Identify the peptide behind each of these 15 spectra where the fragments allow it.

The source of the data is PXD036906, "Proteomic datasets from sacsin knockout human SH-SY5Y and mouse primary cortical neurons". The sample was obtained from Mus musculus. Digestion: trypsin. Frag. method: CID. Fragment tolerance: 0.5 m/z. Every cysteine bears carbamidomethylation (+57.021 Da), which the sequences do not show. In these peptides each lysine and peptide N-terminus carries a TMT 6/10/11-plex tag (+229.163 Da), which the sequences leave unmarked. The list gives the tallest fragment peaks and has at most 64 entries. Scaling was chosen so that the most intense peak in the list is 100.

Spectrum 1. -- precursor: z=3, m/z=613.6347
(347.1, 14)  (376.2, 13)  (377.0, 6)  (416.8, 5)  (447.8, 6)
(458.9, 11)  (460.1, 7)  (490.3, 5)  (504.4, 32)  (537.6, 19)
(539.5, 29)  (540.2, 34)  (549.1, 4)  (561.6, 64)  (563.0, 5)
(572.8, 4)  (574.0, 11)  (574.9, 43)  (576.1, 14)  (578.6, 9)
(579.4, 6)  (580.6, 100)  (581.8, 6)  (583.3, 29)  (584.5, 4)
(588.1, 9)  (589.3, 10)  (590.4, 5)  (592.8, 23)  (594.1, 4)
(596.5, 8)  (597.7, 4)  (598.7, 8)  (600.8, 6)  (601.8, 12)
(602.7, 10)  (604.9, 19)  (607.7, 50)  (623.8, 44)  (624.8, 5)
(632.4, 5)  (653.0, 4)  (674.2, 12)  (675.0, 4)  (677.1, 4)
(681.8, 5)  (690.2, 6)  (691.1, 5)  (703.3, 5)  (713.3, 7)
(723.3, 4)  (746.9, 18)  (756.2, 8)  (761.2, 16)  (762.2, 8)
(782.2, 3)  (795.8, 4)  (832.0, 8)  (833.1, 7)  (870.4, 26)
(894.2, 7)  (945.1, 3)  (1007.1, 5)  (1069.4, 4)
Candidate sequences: {"DGFQGCLASVDLN[Deamidated]GR": "90%"}
Modified residues: deamidation on N13 | Formula: C74[13C]4H124N21[15N]O27S | Mass error: -0.5 ppm | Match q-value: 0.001
Annotated peaks: 347.1 = y3, 416.8 = y8^2, 460.1 = y4, 504.4 = b7^2, 540.2 = b8^2, 549.1 = b3, 574.9 = y5, 576.1 = y5 13C, 583.3 = b9^2, 607.7 = parent-H2O^3, 623.8 = b10-H2O^2, 674.2 = y6, 675.0 = y6 13C, 677.1 = b4, 690.2 = b11^2, 746.9 = b12^2, 761.2 = y7, 762.2 = y7 13C, 894.2 = b6

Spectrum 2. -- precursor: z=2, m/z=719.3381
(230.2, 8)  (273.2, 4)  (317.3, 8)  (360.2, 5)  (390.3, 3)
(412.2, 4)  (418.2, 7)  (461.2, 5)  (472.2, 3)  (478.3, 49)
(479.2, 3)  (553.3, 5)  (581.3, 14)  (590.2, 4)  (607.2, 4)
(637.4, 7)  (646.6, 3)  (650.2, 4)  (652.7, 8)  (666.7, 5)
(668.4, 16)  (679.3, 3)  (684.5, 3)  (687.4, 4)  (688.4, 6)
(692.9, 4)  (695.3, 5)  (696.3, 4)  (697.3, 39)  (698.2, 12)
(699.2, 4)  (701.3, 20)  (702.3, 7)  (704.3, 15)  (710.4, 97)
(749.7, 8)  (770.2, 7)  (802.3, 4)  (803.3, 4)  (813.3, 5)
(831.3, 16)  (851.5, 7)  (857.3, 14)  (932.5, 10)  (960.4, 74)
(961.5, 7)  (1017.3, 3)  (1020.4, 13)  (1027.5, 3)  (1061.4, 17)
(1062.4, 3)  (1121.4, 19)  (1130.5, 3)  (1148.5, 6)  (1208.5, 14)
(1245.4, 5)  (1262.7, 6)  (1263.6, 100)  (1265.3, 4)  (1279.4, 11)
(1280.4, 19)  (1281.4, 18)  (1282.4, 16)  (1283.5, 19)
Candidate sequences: {"STYSYETSDR": "99%"}
Modified residues: only the fixed ones | Formula: C58[13C]4H93N14[15N]O24 | Mass error: -0.4 ppm | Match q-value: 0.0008
Annotated peaks: 317.3 = b1, 360.2 = y3-NH3, 390.3 = a2, 418.2 = b2, 461.2 = y4-NH3, 478.3 = y4, 479.2 = y4 13C, 553.3 = a3, 581.3 = b3, 590.2 = y5-NH3, 607.2 = y5, 650.2 = b4-H2O, 668.4 = b4, 710.4 = parent-H2O^2, 770.2 = y6, 813.3 = b5-H2O, 831.3 = b5, 857.3 = y7, 932.5 = a6, 960.4 = b6, 961.5 = b6 13C, 1020.4 = y8, 1061.4 = b7, 1062.4 = b7 13C, 1121.4 = y9, 1130.5 = b8-H2O, 1148.5 = b8, 1245.4 = b9-H2O, 1263.6 = b9

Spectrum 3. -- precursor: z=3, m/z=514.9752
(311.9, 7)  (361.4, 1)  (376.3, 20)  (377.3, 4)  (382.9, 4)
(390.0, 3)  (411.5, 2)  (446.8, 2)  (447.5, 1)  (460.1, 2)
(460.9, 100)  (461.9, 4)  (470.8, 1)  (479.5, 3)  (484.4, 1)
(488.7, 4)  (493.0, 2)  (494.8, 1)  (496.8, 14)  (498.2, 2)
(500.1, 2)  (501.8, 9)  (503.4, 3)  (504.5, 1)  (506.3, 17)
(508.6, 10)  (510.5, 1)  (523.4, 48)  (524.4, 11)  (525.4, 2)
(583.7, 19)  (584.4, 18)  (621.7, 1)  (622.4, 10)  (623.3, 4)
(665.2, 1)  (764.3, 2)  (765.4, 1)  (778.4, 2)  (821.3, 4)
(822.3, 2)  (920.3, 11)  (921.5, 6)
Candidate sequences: {"SSNFVGVVFK isolated at M+1": "99%"}
Modified residues: only the fixed ones | Formula: C67[13C]8H118N14[15N]2O18 | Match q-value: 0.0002
Annotated peaks: 311.9 = y3^2, 376.3 = y1, 377.3 = y1 13C, 382.9 = b5^2, 390.0 = y5^2, 411.5 = b6^2, 460.9 = b7^2, 506.3 = y2-NH3, 508.6 = parent-H2O^3, 523.4 = y2, 524.4 = y2 13C, 583.7 = b9^2, 622.4 = y3, 623.3 = y3 13C, 821.3 = b6, 822.3 = b6 13C, 920.3 = b7, 921.5 = b7 13C

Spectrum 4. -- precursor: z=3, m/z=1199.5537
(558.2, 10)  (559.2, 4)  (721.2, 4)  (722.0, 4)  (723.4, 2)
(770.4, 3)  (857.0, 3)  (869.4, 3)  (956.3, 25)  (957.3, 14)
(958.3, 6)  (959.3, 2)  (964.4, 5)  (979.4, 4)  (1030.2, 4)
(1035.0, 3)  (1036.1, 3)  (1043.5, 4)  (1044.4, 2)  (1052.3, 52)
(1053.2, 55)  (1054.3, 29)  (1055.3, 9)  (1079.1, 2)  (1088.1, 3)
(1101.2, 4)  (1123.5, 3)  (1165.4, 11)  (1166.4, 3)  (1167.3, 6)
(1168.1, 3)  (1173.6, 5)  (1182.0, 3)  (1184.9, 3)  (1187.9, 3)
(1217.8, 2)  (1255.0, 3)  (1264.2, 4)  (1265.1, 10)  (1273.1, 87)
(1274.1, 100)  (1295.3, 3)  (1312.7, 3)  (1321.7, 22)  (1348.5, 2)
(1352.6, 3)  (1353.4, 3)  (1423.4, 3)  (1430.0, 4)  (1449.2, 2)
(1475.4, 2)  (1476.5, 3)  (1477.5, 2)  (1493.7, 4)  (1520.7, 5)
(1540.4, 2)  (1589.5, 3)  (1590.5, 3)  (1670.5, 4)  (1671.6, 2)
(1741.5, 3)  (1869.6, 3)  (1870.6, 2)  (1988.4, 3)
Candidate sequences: {"GEAAPSDVPN[Deamidated]GQWMAQSFAEQIPSFNNCGTR": "85%", "another sequence or form": "15%"}
Modified residues: deamidation on N10 | Formula: C151[13C]4H231N42[15N]O52S2 | Mass error: +2.6 ppm
Annotated peaks: 558.2 = b4, 559.2 = b4 13C, 721.2 = y6, 956.3 = b8, 957.3 = b8 13C, 1043.5 = b18-H2O^2, 1052.3 = y9, 1053.2 = b9, 1054.3 = b9 13C, 1165.4 = y10, 1166.4 = y10 13C, 1273.1 = b22^2, 1321.7 = b23^2, 1353.4 = b12, 1476.5 = y13-NH3, 1477.5 = y13-NH3 13C, 1670.5 = b14, 1671.6 = b14 13C, 1741.5 = b15, 1869.6 = b16, 1870.6 = b16 13C

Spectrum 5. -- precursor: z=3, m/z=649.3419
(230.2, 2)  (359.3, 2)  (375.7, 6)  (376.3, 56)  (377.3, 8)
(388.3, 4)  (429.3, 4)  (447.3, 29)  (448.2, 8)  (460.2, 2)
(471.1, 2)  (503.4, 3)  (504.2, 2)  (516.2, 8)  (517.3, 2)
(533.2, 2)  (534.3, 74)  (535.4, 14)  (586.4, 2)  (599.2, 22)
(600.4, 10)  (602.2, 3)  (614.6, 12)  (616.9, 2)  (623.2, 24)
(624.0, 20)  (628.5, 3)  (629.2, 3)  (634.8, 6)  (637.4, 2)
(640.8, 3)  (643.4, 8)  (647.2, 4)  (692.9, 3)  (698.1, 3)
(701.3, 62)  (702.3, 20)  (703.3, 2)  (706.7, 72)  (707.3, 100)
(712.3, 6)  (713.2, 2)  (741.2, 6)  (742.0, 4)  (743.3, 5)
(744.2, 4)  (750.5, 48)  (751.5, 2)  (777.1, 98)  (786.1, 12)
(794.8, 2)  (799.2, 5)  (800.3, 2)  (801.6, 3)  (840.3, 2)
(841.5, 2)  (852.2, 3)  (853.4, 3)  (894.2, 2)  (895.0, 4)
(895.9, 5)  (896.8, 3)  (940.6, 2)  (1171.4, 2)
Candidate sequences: {"N[Deamidated]GEAVPEDEQISAK": "95%"}
Modified residues: deamidation on N1 | Formula: C77[13C]8H138N18[15N]2O31 | Mass error: -0.4 ppm | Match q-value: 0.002
Annotated peaks: 376.3 = y1, 377.3 = y1 13C, 388.3 = y5^2, 429.3 = y2-H2O, 447.3 = y2, 448.2 = y2 13C, 516.2 = y3-H2O, 534.3 = y3, 535.4 = y3 13C, 586.4 = b9^2, 602.2 = b4, 614.6 = y9-H2O^2 or y9-NH3^2, 623.2 = y9^2, 701.3 = b5, 702.3 = b5 13C, 707.3 = b11^2, 750.5 = b12^2, 777.1 = b13-H2O^2, 786.1 = b13^2, 801.6 = y13^2, 1171.4 = b9

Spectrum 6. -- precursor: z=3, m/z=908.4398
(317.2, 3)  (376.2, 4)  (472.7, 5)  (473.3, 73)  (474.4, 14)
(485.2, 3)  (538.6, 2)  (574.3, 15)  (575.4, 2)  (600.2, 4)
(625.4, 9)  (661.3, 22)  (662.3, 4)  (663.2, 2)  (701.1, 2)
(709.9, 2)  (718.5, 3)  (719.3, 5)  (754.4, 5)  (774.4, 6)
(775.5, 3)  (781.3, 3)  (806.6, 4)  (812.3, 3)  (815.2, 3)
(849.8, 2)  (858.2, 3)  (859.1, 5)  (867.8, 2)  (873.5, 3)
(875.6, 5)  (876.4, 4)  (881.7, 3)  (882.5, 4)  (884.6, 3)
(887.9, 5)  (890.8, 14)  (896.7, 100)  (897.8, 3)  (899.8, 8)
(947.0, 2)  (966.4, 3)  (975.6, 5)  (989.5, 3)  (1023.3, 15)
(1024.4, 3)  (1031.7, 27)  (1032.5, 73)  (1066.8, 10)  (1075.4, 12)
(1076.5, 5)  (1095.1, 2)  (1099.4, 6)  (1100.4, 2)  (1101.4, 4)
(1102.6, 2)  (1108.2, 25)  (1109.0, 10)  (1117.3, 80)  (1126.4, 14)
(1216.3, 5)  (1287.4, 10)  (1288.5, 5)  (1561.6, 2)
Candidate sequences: {"SPADSGNDQDAN[Deamidated]GTSSSQLSTPK": "75%", "another sequence or form": "25%"}
Annotated peaks: 317.2 = b1, 376.2 = y1, 473.3 = y2, 474.4 = y2 13C, 485.2 = b3, 574.3 = y3, 575.4 = y3 13C, 600.2 = b4, 661.3 = y4, 662.3 = y4 13C, 754.4 = y13^2, 774.4 = y5, 775.5 = y5 13C, 815.2 = b15-H2O^2, 858.2 = b7, 867.8 = b16^2, 966.4 = b18-H2O^2, 989.5 = y7, 1023.3 = b19-H2O^2 or b19-NH3^2, 1031.7 = b19^2, 1066.8 = b20-H2O^2 or b20-NH3^2, 1075.4 = b20^2, 1101.4 = b9, 1102.6 = b9 13C, 1117.3 = b21-H2O^2, 1126.4 = b21^2, 1216.3 = b10, 1287.4 = b11, 1288.5 = b11 13C

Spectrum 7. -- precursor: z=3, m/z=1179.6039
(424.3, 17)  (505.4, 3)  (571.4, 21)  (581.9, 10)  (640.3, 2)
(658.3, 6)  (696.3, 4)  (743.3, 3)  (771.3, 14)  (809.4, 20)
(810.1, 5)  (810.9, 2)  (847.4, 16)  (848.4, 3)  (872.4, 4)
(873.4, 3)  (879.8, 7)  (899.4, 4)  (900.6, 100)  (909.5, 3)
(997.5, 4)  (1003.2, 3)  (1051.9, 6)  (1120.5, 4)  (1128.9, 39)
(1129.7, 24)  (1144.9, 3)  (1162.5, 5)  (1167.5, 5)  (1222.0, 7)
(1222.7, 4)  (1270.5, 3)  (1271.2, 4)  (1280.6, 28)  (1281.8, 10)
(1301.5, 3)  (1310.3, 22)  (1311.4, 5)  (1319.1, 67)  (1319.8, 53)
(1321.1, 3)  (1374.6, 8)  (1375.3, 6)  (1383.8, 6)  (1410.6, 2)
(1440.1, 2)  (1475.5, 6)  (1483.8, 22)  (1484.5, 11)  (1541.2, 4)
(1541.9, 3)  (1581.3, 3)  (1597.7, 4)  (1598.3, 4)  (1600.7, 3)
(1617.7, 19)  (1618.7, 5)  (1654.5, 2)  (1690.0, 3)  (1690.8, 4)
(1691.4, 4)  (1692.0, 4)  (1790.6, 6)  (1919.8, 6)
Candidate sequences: {"LLDSLEPPGEPGPSTSIPENDTVDGREEK": "99%"}
Modified residues: only the fixed ones | Formula: C146[13C]8H248N36[15N]2O56 | Mass error: -1.0 ppm | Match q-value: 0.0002
Annotated peaks: 424.3 = y5^2, 505.4 = y2, 571.4 = b3, 581.9 = y8^2, 658.3 = b4, 771.3 = b5, 809.4 = y12^2 or y21-H2O^3, 847.4 = y5, 848.4 = y5 13C, 900.6 = b6, 909.5 = y14^2, 997.5 = b7, 1051.9 = y17^2, 1128.9 = y19^2, 1162.5 = y8, 1222.0 = y21^2, 1270.5 = y22^2, 1280.6 = b10, 1281.8 = b10 13C, 1310.3 = y23-H2O^2, 1319.1 = y23^2, 1383.8 = y24^2, 1440.1 = y25^2, 1483.8 = y26^2, 1541.2 = y27^2, 1581.3 = b28^2, 1597.7 = y28^2, 1617.7 = y12, 1919.8 = b17

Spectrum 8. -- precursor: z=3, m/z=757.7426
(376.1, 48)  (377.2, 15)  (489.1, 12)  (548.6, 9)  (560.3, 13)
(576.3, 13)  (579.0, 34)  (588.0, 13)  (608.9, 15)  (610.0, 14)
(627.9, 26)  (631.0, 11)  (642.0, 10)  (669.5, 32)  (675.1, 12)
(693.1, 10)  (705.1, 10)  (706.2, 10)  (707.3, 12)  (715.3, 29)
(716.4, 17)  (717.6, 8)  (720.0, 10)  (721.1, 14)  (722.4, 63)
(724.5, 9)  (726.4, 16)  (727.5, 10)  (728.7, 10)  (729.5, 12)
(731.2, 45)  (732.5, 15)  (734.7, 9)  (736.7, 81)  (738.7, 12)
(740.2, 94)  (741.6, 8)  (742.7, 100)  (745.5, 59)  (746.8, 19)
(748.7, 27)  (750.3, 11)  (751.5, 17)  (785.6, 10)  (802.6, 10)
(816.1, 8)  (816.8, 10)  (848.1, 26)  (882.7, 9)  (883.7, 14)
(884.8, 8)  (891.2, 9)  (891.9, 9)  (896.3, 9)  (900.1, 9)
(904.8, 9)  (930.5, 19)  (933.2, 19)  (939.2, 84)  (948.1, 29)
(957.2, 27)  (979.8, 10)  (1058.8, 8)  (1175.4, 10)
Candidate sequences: {"FLLENQSLSGSCESLK isolated at M+1": "90%"}
Modified residues: only the fixed ones | Formula: C93[13C]8H166N22[15N]2O32S | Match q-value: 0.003
Annotated peaks: 376.1 = y1, 576.3 = y3, 579.0 = b8-H2O^2, 588.0 = b8^2, 732.5 = b4, 751.5 = parent-H2O^3, 848.1 = b13^2

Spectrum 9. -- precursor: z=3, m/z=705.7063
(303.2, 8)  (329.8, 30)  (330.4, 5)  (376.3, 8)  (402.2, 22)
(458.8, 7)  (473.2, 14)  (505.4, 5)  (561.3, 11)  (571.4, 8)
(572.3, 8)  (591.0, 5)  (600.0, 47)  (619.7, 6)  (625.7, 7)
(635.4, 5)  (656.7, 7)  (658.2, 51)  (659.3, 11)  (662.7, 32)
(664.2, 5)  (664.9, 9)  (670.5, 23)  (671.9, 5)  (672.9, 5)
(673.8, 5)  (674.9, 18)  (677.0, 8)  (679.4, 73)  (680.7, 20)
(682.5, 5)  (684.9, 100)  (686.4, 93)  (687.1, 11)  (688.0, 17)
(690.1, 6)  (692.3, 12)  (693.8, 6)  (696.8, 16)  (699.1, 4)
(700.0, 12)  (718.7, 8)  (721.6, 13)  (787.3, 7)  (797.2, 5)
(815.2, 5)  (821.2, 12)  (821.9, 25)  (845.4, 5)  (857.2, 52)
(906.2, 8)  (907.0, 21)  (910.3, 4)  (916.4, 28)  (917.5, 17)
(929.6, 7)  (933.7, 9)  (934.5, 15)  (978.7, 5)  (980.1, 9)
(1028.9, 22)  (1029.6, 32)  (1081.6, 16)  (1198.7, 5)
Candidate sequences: {"VLDCGAAPGAWSQVAVQR isolated at M+1": "99%"}
Modified residues: only the fixed ones | Formula: C89[13C]4H149N26[15N]O27S | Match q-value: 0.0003
Annotated peaks: 303.2 = y2, 402.2 = y3, 473.2 = y4, 571.4 = b10^2, 572.3 = y5, 600.0 = y11^2, 635.4 = y12^2, 664.2 = b11^2, 787.3 = y7, 845.4 = b6, 857.2 = b15^2, 916.4 = b7, 917.5 = b7 13C, 1198.7 = y11

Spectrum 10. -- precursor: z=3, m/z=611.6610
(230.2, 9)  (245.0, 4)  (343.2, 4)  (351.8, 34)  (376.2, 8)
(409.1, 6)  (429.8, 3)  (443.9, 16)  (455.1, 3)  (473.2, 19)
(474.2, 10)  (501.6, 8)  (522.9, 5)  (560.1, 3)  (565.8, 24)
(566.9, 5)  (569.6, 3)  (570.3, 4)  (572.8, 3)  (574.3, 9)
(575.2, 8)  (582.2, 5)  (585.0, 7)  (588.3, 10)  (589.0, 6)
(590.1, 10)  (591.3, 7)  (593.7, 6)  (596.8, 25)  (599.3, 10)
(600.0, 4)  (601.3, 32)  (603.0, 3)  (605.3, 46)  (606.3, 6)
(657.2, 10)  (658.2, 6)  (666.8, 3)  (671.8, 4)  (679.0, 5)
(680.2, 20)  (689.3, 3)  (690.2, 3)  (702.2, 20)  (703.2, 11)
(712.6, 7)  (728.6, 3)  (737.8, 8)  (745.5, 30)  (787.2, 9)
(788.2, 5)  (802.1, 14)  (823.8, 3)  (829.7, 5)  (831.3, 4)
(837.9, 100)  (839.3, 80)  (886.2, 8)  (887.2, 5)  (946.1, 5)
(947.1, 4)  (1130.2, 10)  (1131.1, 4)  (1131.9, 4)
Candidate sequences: {"ISIEDVDEPPVFSR isolated at M+1": "99%"}
Modified residues: only the fixed ones | Formula: C79[13C]4H131N18[15N]O27 | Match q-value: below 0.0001
Annotated peaks: 245.0 = y2-NH3, 343.2 = b1, 351.8 = y6^2, 409.1 = y3, 501.6 = b7^2, 565.8 = b8^2, 588.3 = y5-NH3, 702.2 = y6, 703.2 = y6 13C, 745.5 = y13^2, 787.2 = b5, 788.2 = b5 13C, 831.3 = y7, 1130.2 = b8, 1131.1 = b8 13C

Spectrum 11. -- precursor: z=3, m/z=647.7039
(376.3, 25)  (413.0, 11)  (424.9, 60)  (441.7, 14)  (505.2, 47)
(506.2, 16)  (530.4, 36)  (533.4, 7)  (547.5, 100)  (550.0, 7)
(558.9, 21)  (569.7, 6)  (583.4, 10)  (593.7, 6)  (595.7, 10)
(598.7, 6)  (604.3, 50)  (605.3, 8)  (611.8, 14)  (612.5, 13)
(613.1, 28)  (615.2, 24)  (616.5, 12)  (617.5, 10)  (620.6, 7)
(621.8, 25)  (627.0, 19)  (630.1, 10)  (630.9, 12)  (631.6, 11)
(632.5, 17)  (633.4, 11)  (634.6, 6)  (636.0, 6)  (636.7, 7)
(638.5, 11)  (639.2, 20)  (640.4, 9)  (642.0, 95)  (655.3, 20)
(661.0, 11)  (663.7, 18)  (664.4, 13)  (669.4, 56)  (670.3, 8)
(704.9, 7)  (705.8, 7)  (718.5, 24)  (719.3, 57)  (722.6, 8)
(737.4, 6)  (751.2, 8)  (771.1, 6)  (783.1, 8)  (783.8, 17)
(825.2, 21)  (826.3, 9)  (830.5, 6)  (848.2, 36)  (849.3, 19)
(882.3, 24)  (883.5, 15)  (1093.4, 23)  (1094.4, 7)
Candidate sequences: {"THFPLGPNPFVEK": "99%"}
Modified residues: only the fixed ones | Formula: C87[13C]8H143N19[15N]2O22 | Mass error: -1.4 ppm | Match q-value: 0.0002
Annotated peaks: 376.3 = y1 or y4^2, 413.0 = b5^2, 424.9 = y5^2, 441.7 = b6^2, 505.2 = y2, 506.2 = y2 13C, 530.4 = y7^2, 547.5 = b8^2, 558.9 = y8^2, 595.7 = b9^2, 604.3 = y3, 605.3 = y3 13C, 615.2 = b3 or y9^2, 663.7 = y10^2, 669.4 = b10^2, 719.3 = b11^2, 737.4 = y11^2, 751.2 = y4, 825.2 = b5, 826.3 = b5 13C, 848.2 = y5, 849.3 = y5 13C, 882.3 = b6, 883.5 = b6 13C, 1093.4 = b8, 1094.4 = b8 13C

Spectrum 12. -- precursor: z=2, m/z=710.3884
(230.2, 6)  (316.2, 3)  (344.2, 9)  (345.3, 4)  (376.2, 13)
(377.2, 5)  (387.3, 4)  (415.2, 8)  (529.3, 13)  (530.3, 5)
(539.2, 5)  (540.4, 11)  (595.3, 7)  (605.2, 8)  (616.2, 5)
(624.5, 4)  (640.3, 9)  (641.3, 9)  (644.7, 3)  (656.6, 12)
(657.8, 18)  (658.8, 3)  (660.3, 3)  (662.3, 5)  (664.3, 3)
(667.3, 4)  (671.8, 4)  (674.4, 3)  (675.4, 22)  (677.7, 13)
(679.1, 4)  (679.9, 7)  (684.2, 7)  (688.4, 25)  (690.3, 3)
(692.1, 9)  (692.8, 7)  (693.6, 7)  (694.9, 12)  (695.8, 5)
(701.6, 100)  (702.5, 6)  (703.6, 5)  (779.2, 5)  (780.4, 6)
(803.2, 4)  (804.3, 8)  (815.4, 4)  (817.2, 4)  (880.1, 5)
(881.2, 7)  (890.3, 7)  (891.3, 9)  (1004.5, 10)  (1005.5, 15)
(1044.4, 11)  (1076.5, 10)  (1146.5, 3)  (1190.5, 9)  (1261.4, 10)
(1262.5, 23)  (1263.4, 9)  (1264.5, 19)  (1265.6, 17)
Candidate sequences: {"NANSYTYK isolated at M+1": "99%"}
Modified residues: only the fixed ones | Formula: C58[13C]8H101N13[15N]2O19 | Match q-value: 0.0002
Annotated peaks: 316.2 = a1, 344.2 = b1, 376.2 = y1, 387.3 = a2, 415.2 = b2, 529.3 = b3, 530.3 = b3 13C, 539.2 = y2, 616.2 = b4, 640.3 = y3, 779.2 = b5, 1004.5 = y6

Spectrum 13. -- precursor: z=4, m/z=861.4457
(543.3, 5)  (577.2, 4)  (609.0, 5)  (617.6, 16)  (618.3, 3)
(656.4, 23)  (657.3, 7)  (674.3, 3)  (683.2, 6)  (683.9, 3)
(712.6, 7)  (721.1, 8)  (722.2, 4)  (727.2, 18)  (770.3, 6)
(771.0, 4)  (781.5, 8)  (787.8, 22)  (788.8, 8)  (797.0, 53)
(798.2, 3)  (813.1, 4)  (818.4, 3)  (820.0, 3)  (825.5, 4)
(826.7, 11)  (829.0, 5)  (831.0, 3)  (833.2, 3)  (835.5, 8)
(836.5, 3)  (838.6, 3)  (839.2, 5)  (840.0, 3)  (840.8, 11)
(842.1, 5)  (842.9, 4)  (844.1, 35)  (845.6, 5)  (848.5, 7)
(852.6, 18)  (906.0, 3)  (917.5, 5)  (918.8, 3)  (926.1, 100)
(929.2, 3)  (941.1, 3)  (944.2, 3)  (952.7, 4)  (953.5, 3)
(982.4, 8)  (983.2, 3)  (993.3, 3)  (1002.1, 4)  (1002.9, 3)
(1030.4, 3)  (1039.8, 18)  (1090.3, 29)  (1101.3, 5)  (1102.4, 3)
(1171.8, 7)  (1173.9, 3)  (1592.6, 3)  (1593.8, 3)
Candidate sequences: {"SLLLADSN[Deamidated]GYTNLPDVVQPSHSPTENSK": "90%"}
Modified residues: deamidation on N8 | Formula: C144[13C]8H242N36[15N]2O52 | Mass error: -3.8 ppm | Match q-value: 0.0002
Annotated peaks: 543.3 = b3, 577.2 = y3, 617.6 = y15^3, 656.4 = b4, 657.3 = b4 13C, 721.1 = y18-H2O^3 or y11^2, 727.2 = b5 or y18^3, 797.0 = b13^2, 926.1 = y15^2, 929.2 = b7, 982.4 = y16^2, 1039.8 = y17^2, 1090.3 = y18^2, 1101.3 = b9, 1102.4 = b9 13C, 1592.6 = b13, 1593.8 = b13 13C

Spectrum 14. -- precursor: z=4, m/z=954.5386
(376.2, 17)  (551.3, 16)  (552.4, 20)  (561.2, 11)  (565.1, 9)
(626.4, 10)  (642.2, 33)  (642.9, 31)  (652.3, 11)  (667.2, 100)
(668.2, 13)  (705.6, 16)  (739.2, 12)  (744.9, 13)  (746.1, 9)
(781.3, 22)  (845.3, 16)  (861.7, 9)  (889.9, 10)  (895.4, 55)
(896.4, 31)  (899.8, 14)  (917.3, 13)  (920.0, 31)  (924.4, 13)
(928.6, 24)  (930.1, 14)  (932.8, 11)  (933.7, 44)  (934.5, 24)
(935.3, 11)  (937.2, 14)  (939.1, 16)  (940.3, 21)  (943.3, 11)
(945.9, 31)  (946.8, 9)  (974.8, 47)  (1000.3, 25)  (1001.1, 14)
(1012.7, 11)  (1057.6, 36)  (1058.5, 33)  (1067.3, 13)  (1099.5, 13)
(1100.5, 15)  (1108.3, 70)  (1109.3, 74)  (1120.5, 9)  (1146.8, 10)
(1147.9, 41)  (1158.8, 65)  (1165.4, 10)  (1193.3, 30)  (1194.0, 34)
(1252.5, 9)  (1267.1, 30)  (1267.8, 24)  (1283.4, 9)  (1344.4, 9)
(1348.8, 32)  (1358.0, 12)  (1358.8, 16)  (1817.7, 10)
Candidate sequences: {"IPVIENPQYFGITN[Deamidated]SQLKPDTFVQHIK": "80%", "IPVIENPQYFGITNSQ[Deamidated]LKPDTFVQHIK": "10%"}
The site of the modification is ambiguous.
Annotated peaks, taking the likeliest candidate: 376.2 = y1, 551.3 = y7^2, 626.4 = y3, 642.2 = b9^2, 652.3 = b4, 667.2 = y13^3, 705.6 = y14^3, 739.2 = y15^3, 781.3 = b5, 895.4 = b6, 896.4 = b6 13C, 899.8 = b14-H2O^2, 943.3 = b15-H2O^2, 1000.3 = y6, 1001.1 = y6 13C, 1057.6 = y14^2, 1108.3 = y15^2, 1120.5 = b8, 1193.3 = y17^2, 1267.1 = y18^2, 1283.4 = b9, 1358.0 = b20^2

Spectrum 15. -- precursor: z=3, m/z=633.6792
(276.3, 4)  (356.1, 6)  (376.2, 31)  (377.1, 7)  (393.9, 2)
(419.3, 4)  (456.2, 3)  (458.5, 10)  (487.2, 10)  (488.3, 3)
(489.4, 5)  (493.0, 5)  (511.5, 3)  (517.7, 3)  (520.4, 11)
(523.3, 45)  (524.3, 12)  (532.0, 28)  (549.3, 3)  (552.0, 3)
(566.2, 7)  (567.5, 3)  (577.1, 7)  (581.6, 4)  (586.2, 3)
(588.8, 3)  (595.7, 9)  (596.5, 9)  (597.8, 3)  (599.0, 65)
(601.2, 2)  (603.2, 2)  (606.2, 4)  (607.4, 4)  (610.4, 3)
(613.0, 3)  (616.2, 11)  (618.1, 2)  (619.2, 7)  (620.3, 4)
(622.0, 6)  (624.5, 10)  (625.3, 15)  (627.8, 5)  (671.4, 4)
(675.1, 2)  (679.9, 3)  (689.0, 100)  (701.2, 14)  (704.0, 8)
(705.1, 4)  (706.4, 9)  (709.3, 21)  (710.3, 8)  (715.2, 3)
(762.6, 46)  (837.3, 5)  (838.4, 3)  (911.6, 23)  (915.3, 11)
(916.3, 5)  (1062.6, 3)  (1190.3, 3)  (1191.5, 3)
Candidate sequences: {"SAVPMAEFQWFK": "99%"}
Modified residues: only the fixed ones | Formula: C85[13C]8H137N17[15N]2O21S | Mass error: -0.4 ppm | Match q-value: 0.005
Annotated peaks: 376.2 = y1, 377.1 = y1 13C, 458.5 = b7^2, 487.2 = b3, 488.3 = b3 13C, 523.3 = y2, 524.3 = y2 13C, 532.0 = b8^2, 566.2 = b4-H2O, 595.7 = b9^2, 689.0 = b10^2, 709.3 = y3, 710.3 = y3 13C, 715.2 = b5, 762.6 = b11^2, 837.3 = y4, 838.4 = y4 13C, 915.3 = b7, 916.3 = b7 13C, 1062.6 = b8